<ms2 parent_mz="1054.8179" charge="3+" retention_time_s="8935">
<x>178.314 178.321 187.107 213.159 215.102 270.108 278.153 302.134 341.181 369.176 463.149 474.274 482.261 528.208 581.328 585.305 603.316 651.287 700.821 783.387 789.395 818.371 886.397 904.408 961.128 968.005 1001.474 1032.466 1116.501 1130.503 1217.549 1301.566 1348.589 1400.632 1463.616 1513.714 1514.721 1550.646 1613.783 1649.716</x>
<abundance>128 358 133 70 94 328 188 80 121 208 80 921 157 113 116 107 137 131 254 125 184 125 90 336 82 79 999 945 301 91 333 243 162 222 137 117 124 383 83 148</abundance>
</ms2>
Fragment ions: 278.153 is y2+ +MK | 474.274 is y4+ +PV | 603.316 is y5+ +E | 789.395 is y6+ +W | 1001.474 is y8+ +PD | 1116.501 is y9+ +D | 1217.549 is y10+ +T | 1348.589 is y11+ +M | 1463.616 is y12+ +D | 1550.646 is y13+ +S | 1649.716 is y14+ +V | 215.102 is b2+ +DV | 302.134 is b3+ +S | 904.408 is b8+ | 1032.466 is b9+ +Q | 1301.566 is b12+ +PGD | 651.287 is b12++ | 1400.632 is b13+ +V | 700.821 is b13++ | 1513.714 is b14+ +L | 585.305 is y5-H2O+ | 886.397 is b8-H2O+ | 187.107 is a2+ | 213.159 is internal VL | 270.108 is internal PGD | 369.176 is internal PGDV | 463.149 is internal SEMD | 482.261 is internal PGDVL | 528.208 is internal PDWE | 581.328 is internal PGDVLV | 1514.721 is b14+ isotope
Interpretation: DVSEMDKVQPGDVLVSDMTDPDWEPVMK (prob. 99%)
Elemental formula: C135H212N32O49S3
Monoisotopic mass: 3161.4243 Da
Error: +2.4 ppm
Intensity explained: 87%
Residues the ladder does not order: D1-V2, E4-V8, P10-D12, P21-D22, P25-V26, M27-K28

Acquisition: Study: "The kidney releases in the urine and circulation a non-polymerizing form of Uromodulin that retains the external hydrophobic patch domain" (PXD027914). Enzyme: trypsin. Fragmentation used: HCD.